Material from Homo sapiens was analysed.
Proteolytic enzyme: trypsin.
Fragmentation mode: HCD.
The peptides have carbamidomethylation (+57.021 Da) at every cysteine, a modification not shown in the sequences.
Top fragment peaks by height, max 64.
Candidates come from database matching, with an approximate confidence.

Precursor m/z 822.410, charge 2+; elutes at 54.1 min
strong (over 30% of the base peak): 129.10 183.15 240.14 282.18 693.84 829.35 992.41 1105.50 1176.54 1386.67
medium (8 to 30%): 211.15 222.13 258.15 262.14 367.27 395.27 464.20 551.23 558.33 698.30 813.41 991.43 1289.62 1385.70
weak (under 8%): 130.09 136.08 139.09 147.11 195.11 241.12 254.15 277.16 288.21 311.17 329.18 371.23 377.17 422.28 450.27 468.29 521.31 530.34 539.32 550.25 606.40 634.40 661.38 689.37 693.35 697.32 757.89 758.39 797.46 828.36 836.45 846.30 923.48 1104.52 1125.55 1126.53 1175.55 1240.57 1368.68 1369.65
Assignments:
ion	m/z
y1 +K	147.11
y2 +D	262.14
y3 +N[Deamidated]	377.17
y4 +S	464.20
y5 +S	551.23
y6 +F	698.30
y7 +M	829.35
y8 +Y	992.41
y9 +L	1105.50
y10 +A	1176.54
y11 +L	1289.62
y12 +P	1386.67
y12++	693.84
y13++ +K	757.89
b2 +EK	258.15
b4 +PL	468.29
b5 +A	539.32
y1-H2O	129.10
y1-NH3	130.09
y12-NH3	1369.65
b2-H2O	240.14
b2-NH3	241.12
b4-H2O	450.27
b5-H2O	521.31
b6-H2O	634.40
b7-H2O	797.46
p-H2O++	813.41
internal-PL-CO	183.15
internal-PL	211.15
internal-LY	277.16
internal-PLA	282.18
internal-PLAL	395.27
internal-PLALY	558.33
internal-PLALYM	689.37
Y immonium	136.08
y13++ isotope	758.39
Assignment: EKPLALYMFSSN[Deamidated]DK
Estimated confidence: high
Chemical formula: C74H114N16O24S; Calculated monoisotopic mass: 1642.7913 Da; Matched intensity: 85%; Backbone bonds with an ion: 13 of 13; Source protein: Aldehyde dehydrogenase, dimeric NADP-preferring (ALDH3A1, P30838); Location: 359-372; Protein's organism: Homo sapiens; Neutral mass: 1642.805 Da; Order not shown by the fragments: none